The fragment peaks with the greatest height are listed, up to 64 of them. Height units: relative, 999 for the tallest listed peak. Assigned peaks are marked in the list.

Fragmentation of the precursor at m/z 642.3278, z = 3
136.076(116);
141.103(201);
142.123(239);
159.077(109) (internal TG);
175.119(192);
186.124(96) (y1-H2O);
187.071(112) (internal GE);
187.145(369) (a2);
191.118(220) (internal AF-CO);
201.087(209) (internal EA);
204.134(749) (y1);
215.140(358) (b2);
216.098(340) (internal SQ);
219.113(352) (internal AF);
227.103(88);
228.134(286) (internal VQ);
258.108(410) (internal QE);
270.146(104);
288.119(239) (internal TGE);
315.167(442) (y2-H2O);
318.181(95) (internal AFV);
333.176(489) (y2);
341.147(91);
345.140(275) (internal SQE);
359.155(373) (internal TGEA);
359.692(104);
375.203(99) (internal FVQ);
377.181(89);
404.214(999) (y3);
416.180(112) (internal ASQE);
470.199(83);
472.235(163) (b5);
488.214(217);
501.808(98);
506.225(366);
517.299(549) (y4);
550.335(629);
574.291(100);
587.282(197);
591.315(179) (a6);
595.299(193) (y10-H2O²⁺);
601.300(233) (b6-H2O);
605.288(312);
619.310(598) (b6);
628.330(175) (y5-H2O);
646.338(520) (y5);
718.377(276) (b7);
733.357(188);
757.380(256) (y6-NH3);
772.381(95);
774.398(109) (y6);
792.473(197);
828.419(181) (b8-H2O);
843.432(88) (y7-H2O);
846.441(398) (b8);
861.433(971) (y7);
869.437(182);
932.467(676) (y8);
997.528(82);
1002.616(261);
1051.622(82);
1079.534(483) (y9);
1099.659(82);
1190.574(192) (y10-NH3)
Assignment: ITGEAFVQFASQELAEK[Carbamidomethyl] (favoured, 75%)
Measured neutral mass: 1923.962 Da

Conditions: The analysed material came from Homo sapiens. Recorded for this sample: strain: HEK293T; material: cells; treatment: paclitaxel (mitotic arrest); time: mitosis; medium: DMEM with 10% fetal bovine serum; extract: anti-FLAG immunoprecipitation, in-gel digest. The protease used was trypsin. Instrument: Q Exactive HF (fragmentation by HCD).